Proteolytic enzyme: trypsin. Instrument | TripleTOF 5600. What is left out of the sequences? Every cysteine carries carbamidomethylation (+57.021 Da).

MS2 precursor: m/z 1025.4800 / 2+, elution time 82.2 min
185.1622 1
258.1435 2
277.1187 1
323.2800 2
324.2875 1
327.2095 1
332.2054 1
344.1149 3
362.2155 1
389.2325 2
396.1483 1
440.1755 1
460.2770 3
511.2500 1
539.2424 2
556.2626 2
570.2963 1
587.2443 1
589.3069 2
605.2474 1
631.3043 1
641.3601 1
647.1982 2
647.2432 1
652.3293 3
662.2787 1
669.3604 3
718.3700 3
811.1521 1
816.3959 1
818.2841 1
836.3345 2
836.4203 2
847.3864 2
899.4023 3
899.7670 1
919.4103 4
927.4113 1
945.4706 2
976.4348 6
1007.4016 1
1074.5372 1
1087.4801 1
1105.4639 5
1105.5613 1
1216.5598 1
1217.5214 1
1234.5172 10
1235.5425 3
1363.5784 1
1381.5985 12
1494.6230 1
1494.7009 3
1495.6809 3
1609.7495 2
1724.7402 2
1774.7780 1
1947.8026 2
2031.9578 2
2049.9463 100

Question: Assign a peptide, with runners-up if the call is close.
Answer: LVNNDLFEEEEEEALEK (99%)

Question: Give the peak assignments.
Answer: 185.1622 (a2), 258.1435 (y2-H2O), 389.2325 (y3), 460.2770 (y4), 539.2424 (b5-NH3), 556.2626 (b5), 641.3601 (a6), 652.3293 (b6-NH3), 669.3604 (b6), 718.3700 (y6), 919.4103 (y15 2+), 945.4706 (b8), 976.4348 (y8), 1087.4801 (y9-H2O), 1217.5214 (y10-NH3), 1234.5172 (y10), 1363.5784 (y11-H2O), 1381.5985 (y11), 1494.7009 (y12), 1774.7780 (b15), 2049.9463 (p)